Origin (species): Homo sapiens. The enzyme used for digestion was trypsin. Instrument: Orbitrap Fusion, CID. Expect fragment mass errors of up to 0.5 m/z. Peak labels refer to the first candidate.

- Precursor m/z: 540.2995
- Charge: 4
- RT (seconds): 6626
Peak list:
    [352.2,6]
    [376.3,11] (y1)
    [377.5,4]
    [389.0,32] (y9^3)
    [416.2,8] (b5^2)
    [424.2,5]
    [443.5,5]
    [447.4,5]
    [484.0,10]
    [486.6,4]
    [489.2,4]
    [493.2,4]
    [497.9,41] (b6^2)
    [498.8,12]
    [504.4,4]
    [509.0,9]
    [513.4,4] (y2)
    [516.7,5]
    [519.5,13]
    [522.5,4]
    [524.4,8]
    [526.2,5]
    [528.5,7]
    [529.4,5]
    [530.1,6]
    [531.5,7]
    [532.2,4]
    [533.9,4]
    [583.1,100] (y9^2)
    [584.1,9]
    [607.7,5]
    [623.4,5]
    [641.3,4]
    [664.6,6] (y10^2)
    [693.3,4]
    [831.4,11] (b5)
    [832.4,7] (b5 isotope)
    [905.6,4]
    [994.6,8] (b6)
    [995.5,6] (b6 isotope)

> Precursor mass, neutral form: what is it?
2157.169 Da. Working: subtract the proton mass 1.00728 from the m/z, then multiply by 4.

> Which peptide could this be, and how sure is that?
(+229.16)-SILC(+57.02)QYPASLPDAHK(+229.16), confident

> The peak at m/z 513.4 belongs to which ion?
m/z: 513.4 | Ion: y2 | Description: the last 2 residues (HK), charge 1+